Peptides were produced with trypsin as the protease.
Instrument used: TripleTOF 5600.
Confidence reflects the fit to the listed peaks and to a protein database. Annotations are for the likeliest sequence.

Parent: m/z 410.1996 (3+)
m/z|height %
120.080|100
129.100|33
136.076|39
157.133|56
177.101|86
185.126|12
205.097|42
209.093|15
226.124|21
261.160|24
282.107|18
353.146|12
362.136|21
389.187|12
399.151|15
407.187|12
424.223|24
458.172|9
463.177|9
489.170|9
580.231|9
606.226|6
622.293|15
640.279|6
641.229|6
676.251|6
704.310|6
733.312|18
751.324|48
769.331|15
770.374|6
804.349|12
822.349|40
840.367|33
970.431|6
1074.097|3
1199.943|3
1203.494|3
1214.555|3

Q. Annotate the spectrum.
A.
m/z 261.16: y2 +NK
m/z 424.22: y3 +Y
m/z 640.28: y5 +SE
m/z 769.33: y6 +E
m/z 840.37: y7 +A
m/z 185.13: b2 +AL
m/z 407.19: y3-NH3
m/z 622.29: y5-H2O
m/z 751.32: y6-H2O
m/z 822.35: y7-H2O
m/z 970.43: y8-NH3
m/z 157.13: a2
m/z 177.10: int(GF-CO)
m/z 205.10: int(GF)
m/z 120.08: imm(F)
m/z 136.08: imm(Y)

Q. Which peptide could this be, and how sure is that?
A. ALGFAESEYNK
Estimated probability: 0.99
Alternative assignments: none

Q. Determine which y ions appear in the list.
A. y2, y3, y5, y6 and y7.

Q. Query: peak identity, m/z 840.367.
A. mz=840.367; ion=y7; description=the last 7 residues (AESEYNK), charge 1+